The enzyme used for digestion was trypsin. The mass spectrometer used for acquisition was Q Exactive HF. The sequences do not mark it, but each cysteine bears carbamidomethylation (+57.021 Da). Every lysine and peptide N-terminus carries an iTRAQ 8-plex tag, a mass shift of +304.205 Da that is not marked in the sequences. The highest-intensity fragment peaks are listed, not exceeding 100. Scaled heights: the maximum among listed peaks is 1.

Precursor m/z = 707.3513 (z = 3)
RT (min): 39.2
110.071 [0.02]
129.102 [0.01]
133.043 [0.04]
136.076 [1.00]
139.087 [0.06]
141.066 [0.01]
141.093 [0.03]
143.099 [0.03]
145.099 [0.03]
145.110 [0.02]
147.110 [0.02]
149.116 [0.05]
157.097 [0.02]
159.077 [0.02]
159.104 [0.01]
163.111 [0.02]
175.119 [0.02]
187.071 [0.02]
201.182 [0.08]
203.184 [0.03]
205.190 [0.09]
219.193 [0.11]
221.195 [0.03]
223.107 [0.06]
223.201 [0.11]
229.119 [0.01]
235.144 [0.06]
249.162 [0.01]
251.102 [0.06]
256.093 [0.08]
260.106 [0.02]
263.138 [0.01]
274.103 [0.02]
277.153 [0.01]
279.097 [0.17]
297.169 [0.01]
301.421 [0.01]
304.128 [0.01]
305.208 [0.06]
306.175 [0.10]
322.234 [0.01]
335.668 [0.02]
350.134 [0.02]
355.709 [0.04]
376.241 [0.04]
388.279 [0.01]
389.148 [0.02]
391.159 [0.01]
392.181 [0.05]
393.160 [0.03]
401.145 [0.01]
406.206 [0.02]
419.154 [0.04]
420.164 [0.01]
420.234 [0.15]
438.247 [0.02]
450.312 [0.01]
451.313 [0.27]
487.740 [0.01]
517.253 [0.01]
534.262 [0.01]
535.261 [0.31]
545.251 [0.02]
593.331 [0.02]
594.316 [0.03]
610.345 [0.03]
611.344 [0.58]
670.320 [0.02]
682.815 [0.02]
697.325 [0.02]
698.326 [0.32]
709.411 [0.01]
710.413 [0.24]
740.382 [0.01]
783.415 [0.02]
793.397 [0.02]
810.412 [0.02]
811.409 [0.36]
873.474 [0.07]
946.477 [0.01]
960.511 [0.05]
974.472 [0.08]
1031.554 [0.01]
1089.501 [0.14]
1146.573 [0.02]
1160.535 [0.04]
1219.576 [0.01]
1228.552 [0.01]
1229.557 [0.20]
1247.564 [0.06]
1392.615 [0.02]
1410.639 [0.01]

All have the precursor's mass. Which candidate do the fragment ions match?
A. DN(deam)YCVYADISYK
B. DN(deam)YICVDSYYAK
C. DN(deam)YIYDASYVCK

Answer: C, DN(deam)YIYDASYVCK. Compare the matched b and y ions: 5 for A, 6 for B and 19 for C.

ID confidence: 0.99
Labelled peaks: 133.043 imm C(cam), 136.076 imm Y, 141.066 internal AS-H2O, 159.077 internal AS, 187.071 internal DA, 223.107 internal SY-CO, 235.144 internal YV-CO, 251.102 internal SY, 256.093 internal DAS-H2O, 260.106 internal VC, 263.138 internal YV, 274.103 internal DAS, 277.153 internal YI, 279.097 internal N(deam)Y, 306.175 y2++, 350.134 internal YDA, 355.709 y3++, 392.181 internal N(deam)YI, 420.234 b1, 451.313 y1, 517.253 b2-H2O, 535.261 b2, 593.331 y2-H2O, 594.316 y2-NH3, 611.344 y2, 670.320 a3, 698.326 b3, 710.413 y3, 783.415 a4, 793.397 y10++, 811.409 b4, 873.474 y4, 946.477 a5, 960.511 y5, 974.472 b5, 1031.554 y6, 1089.501 b6, 1146.573 y7, 1160.535 b7, 1219.576 a8, 1229.557 b8-H2O, 1247.564 b8, 1392.615 b9-H2O, 1410.639 b9